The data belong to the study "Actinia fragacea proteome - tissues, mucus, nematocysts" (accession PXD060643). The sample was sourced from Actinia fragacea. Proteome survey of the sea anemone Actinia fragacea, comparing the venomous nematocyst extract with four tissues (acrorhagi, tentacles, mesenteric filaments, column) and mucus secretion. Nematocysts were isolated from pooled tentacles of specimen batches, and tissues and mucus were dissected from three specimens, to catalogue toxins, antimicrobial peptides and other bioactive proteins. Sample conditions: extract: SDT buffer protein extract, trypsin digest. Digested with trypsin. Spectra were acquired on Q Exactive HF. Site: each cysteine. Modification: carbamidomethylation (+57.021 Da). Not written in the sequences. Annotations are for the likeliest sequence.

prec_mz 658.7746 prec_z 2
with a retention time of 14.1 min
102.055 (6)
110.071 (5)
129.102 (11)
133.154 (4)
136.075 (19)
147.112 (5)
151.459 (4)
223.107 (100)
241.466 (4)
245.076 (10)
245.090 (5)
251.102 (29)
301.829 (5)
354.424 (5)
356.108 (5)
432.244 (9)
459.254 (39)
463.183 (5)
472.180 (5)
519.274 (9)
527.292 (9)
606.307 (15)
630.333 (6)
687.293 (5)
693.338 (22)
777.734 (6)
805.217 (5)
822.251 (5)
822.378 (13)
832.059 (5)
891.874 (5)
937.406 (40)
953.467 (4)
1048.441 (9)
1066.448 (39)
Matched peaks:
147.112	y(1)
432.244	y(4)
519.274	y(5)
606.307	y(6)
693.338	y(7)
822.378	y(8)
937.406	y(9)
1066.448	y(10)
251.102	b(2)
129.102	y(1)-H2O
1048.441	y(10)-H2O
223.107	a(2)
245.076	internal ED
102.055	Imm-E
136.075	Imm-Y
Candidate: SYEDESSSGEVK (confidence 90%)
Mods: none | Formula: C53H81N13O26 | Calculated monoisotopic mass: 1315.5416 Da | Order taken from the database: S1-Y2, G9-V11